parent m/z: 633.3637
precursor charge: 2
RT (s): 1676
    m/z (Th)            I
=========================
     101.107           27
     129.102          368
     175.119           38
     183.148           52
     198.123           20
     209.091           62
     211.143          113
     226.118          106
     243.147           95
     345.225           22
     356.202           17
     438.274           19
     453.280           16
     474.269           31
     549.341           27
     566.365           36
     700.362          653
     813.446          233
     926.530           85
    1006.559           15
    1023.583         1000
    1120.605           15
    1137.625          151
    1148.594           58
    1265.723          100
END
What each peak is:
m/z 175.119: y(1)+ +R
m/z 345.225: y(3)+ +AV
m/z 474.269: y(4)+ +E
m/z 700.362: y(6)+ +PE
m/z 813.446: y(7)+ +L
m/z 926.530: y(8)+ +L
m/z 1023.583: y(9)+ +P
m/z 1137.625: y(10)+ +N
m/z 243.147: b(2)+ +KN
m/z 453.280: b(4)+ +PL
m/z 566.365: b(5)+ +L
m/z 1006.559: y(9)-NH3+
m/z 1120.605: y(10)-NH3+
m/z 226.118: b(2)-NH3+
m/z 549.341: b(5)-NH3+
m/z 101.107: a(1)+
m/z 1265.723: parent+
m/z 183.148: PL-CO internal
m/z 211.143: PL internal
m/z 438.274: NPLL internal
Candidate sequences:
1) KNPLLPEEAVR - secure
Modifications: none
Chemical formula: C56H96N16O17
Monoisotopic mass: 1264.7139 Da
Explained intensity: 84%
Bonds covered: 8 of 10
Measured neutral mass: 1264.713 Da

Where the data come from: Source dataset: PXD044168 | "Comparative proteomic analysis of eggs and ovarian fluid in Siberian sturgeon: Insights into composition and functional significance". This one is from Acipenser baerii. Egg proteins extracted in urea/CHAPS lysis buffer; FASP digestion with TCEP/MMTS and trypsin; Evosep One 88 min gradient on C18 AQ column; Orbitrap Exploris 480 data-dependent acquisition, top 40, HCD NCE 30%. Digestion was done with trypsin. The experiment used Orbitrap Exploris 480 as its mass spectrometer.